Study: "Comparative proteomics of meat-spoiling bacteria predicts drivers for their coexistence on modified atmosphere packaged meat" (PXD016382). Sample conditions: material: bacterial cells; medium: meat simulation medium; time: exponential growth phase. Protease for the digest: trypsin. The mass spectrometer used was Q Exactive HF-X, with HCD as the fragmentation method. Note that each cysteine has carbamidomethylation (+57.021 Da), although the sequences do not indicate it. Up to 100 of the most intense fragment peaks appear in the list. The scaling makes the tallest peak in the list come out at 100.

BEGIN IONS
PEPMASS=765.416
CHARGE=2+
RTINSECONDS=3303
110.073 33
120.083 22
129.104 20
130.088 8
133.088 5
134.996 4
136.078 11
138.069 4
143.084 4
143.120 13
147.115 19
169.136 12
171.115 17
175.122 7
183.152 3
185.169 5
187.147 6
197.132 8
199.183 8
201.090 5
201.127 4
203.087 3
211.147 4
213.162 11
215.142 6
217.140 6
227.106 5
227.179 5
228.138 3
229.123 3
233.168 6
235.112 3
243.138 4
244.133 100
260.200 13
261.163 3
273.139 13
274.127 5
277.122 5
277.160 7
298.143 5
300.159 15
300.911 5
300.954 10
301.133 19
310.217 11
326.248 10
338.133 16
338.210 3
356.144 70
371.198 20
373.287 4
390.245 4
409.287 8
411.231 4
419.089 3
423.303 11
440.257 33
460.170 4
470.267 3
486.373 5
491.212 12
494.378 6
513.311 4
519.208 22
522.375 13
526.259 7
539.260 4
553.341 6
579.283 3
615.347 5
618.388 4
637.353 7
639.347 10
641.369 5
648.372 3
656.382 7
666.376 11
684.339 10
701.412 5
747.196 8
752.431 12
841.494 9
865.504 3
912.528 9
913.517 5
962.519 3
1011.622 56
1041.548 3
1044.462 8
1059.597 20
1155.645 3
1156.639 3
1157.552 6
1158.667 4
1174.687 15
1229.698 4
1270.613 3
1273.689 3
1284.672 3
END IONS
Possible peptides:
#1 SMHYPAEIDLILK (0.99)
Cleavages seen: 7 of 12
Protein match: DUF402 family protein (BTBSAS_260002, A0A1D2KWV4)
Protein's organism: Brochothrix thermosphacta
Measured neutral mass: 1528.817 Da
Peak identities:
356.14 → b3
1011.62 → y9
110.07 → Imm-H
519.21 → b4
129.10 → y1-H2O
147.12 → y1
338.13 → b3-H2O
1174.69 → y10
260.20 → y2
491.21 → a4
136.08 → Imm-Y
639.35 → internal PAEIDL
130.09 → y1-NH3
1044.46 → b9
526.26 → internal PAEID
656.38 → y11++
1157.55 → b10
486.37 → y4
298.14 → internal PAE
411.23 → internal PAEI
373.29 → y3
579.28 → b10++